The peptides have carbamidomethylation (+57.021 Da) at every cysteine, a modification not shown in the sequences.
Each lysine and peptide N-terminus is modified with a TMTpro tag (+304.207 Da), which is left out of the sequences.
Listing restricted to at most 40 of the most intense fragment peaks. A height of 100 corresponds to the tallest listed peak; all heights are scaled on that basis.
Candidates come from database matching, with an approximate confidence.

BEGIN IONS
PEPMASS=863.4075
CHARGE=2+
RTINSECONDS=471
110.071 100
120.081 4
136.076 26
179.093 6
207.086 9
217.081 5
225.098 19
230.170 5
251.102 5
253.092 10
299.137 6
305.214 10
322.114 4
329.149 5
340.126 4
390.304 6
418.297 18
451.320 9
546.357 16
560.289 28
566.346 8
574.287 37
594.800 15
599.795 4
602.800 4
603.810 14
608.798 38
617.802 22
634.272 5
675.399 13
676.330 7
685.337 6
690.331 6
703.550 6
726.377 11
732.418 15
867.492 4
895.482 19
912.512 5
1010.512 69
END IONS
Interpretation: LQEGYDHSYYF (prob. 0.99)
Formula: C75[13C]7H109N15[15N]2O24 | Calculated mass: 1724.8007 Da | Error: -0.1 ppm | Bond coverage: 9 of 10 | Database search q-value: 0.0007 | Neutral mass: 1724.800 Da | Peptide ends: one end was not made by the enzyme | Order not fixed by the main ion series: Y10-F11
Interpreted peaks: 110.071: Imm-H, 120.081: Imm-F, 136.076: Imm-Y, 207.086: int. HS-H2O, 225.098: int. HS, 251.102: int. SY, 253.092: int. DH, 305.214: cleaved tag, 322.114: int. DHS-H2O, 329.149: y2, 340.126: int. DHS, 390.304: a1, 418.297: b1, 546.357: b2, 574.287: b7++, 608.798: b8-H2O++, 617.802: b8++, 675.399: b3, 690.331: b9-H2O++, 732.418: b4, 867.492: a5, 895.482: b5, 1010.512: b6

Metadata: Origin (species): Homo sapiens. The sample: run type: fraction series; material: spinal cord tissue; extract: high-pH reversed-phase peptide fraction; fraction: 60. The digestion used trypsin. Note that the data were acquired on Orbitrap Astral with HCD fragmentation.